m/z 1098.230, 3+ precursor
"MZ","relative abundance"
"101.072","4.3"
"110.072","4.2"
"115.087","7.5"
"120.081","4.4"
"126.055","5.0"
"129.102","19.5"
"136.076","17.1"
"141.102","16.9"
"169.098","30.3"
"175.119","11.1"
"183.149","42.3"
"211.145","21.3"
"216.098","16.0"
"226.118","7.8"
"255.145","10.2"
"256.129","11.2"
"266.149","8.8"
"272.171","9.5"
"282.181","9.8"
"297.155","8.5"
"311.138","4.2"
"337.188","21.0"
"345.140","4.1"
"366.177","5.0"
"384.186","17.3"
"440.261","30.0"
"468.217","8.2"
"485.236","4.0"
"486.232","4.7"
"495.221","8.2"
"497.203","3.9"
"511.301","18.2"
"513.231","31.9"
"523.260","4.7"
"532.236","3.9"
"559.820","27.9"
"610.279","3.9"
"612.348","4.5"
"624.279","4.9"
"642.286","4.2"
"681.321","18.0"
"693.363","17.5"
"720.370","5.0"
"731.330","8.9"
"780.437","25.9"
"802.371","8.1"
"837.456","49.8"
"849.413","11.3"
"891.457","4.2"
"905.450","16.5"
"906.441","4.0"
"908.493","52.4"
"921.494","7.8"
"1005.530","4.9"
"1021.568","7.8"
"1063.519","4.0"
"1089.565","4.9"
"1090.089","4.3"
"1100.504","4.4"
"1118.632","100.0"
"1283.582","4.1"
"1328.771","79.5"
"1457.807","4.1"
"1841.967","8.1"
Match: SSASQAGAAAGQGAPAPAPASQ[Deamidated]EPLPIAGPATAPAPR (moderate); SSASQAGAAAGQGAPAPAPASQEPLPIAGPATAPAPR as its M+1 isotope (very weak)
Deamidation and a 13C precursor both add about 1 Da.
Species: Homo sapiens
Identified fragments for the leading candidate: 1118.63 (y12); 1328.77 (y14); 908.49 (y10); 837.46 (y9); 183.15 (internal-PL-CO); 169.10 (internal-AP); 440.26 (y4); 559.82 (y12^2); 780.44 (y8); 211.15 (internal-PL); 337.19 (internal-APAP); 511.30 (y5); 141.10 (internal-AP-CO); 216.10 (internal-SQ); 256.13 (internal-PAS); 175.12 (y1); 255.15 (y2-NH3); 282.18 (internal-PIA); 272.17 (y2); 731.33 (b9); 266.15 (internal-PAP); 297.16 (internal-GAPA); 802.37 (b10); 1841.97 (y19); 921.49 (y19^2); 1021.57 (y11); 226.12 (internal-GAP); 1089.57 (y23^2); 1005.53 (y21^2); 612.35 (y6); 101.07 (imm Q); 891.46 (y10-NH3); 642.29 (b8-H2O); 1283.58 (b16); 1457.81 (y15); 532.24 (b6)

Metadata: Sampled organism(s): Homo sapiens. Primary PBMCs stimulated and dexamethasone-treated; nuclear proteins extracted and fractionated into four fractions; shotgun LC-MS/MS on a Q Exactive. Recorded for this sample: material: peripheral blood mononuclear cells; treatment: inflammatory stimulation plus dexamethasone; extract: nuclear proteins; method: Q Exactive LC-MS/MS. Protein digestion was performed with trypsin. Which fragmentation method? HCD.